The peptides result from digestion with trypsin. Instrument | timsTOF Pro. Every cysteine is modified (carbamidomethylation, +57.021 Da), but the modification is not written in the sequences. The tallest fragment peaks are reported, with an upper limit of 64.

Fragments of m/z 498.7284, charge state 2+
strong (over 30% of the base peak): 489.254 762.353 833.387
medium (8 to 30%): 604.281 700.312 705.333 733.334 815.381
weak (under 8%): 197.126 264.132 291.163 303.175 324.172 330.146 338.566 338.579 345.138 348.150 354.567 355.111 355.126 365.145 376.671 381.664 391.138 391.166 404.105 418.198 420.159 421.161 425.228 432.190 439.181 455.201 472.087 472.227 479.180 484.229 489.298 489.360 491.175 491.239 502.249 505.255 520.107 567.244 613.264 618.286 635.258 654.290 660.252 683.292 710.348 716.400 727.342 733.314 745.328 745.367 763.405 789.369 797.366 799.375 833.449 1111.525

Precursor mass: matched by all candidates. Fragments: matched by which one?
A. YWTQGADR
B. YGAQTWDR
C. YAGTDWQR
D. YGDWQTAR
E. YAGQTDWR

It is C, YAGTDWQR. For the b and y ions, the match counts are 2 for A, 2 for B, 6 for C, 1 for D and 3 for E.

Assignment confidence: confident
Matched peaks: 264.132 a3; 303.175 y2; 345.138 int(AGTD); 472.227 y3-NH3; 489.254 y3; 604.281 y4; 705.333 y5; 745.328 y6-NH3; 762.353 y6; 815.381 y7-H2O; 833.387 y7